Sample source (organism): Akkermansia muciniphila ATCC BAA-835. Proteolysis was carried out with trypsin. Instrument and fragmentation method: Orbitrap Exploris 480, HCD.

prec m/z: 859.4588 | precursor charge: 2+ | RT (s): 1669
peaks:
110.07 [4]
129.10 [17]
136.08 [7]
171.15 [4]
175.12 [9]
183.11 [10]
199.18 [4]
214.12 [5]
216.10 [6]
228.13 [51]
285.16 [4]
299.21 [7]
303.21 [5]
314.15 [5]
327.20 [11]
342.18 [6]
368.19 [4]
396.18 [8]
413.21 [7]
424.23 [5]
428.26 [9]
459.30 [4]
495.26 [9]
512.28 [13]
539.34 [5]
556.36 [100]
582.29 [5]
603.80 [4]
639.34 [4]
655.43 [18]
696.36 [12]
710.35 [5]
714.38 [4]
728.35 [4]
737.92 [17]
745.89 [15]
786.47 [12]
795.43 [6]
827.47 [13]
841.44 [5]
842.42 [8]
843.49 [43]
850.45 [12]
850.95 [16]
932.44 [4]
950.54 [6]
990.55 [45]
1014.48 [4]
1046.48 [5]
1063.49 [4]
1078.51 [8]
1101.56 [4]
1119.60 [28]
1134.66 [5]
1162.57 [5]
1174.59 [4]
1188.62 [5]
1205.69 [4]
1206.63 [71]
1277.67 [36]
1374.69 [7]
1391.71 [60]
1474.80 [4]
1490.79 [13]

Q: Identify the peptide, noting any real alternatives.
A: GAVVNASEFGMVPGVRK, 99%

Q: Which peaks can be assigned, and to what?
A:
556.36: y5
1206.63: y11
1391.71: y13
228.13: b3
990.55: y9
843.49: y8
1277.67: y12
1119.60: y10
655.43: y6
129.10: y1-H2O
850.95: parent-NH3²⁺
745.89: y14²⁺
1490.79: y14
512.28: b6
850.45: parent-H2O²⁺
696.36: y13²⁺
786.47: y7
327.20: b4
495.26: b6-NH3
299.21: a4
1374.69: y13-NH3
795.43: y15²⁺
710.35: b8-H2O
303.21: y2
539.34: y5-NH3
582.29: b7-NH3
1162.57: b12
1188.62: y11-H2O
214.12: int. VN
285.16: int. VNA
639.34: y12²⁺
459.30: y4
1063.49: b11
728.35: b8
932.44: b10

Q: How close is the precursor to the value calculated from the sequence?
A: The error is +2.9 ppm, given a calculated m/z of 859.4563.

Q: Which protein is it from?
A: Alpha-1,3-galactosidase B (glaB, B2UNU8), residues 216 to 232.

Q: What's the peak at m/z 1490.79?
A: That peak, m/z 1490.79, is y14: the last 14 residues (VNASEFGMVPGVRK), charge 1+.

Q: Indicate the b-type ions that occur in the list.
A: b3, b4, b6, b8, b10, b11 and b12.